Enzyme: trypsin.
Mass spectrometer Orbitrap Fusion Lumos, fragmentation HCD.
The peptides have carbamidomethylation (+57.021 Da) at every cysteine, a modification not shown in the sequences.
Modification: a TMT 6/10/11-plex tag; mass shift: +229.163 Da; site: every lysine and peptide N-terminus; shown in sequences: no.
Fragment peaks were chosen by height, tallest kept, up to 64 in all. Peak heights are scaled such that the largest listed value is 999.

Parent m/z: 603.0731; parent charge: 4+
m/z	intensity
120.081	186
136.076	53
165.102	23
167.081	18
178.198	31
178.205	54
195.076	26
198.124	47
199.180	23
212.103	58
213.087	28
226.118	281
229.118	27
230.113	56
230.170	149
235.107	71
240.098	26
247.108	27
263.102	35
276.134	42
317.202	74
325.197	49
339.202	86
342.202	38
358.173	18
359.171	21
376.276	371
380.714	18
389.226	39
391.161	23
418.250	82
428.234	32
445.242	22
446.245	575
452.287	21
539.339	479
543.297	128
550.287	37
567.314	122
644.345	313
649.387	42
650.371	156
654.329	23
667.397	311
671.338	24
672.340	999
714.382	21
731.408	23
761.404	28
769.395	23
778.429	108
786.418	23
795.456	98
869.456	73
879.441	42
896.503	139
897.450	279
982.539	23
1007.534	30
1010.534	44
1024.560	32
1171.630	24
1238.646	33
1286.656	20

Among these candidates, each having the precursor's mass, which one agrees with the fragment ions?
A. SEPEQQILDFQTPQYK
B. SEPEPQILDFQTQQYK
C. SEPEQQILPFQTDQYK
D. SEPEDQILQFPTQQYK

Pick B, SEPEPQILDFQTQQYK.

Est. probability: 0.99
Annotation: 672.340 b4; 446.245 b2; 539.339 y2; 376.276 y1; 644.345 a4; 667.397 y3; 226.118 PQ internal; 897.450 b6; 120.081 imm. F; 650.371 y3-NH3; 230.170 tag ion; 896.503 y5; 543.297 b3; 567.314 PQILD internal; 778.429 y4-NH3; 795.456 y4; 339.202 PQI internal; 418.250 a2; 317.202 b1; 869.456 a6; 235.107 DF-CO internal; 212.103 QT-H2O internal; 230.113 QT internal; 136.076 imm. Y; 198.124 PQ-CO internal; 1010.534 b7; 879.441 b6-H2O; 276.134 FQ internal; 649.387 y3-H2O; 342.202 ILD internal; 263.102 DF internal; 1238.646 b9; 1024.560 y6; 428.234 b2-H2O; 1007.534 y6-NH3; 229.118 LD internal; 1171.630 y7; 391.161 DFQ internal; 982.539 a7; 654.329 b4-H2O; 769.395 b5; 452.287 PQIL internal; 714.382 PQILDF internal; 1286.656 y8; 358.173 QTQ internal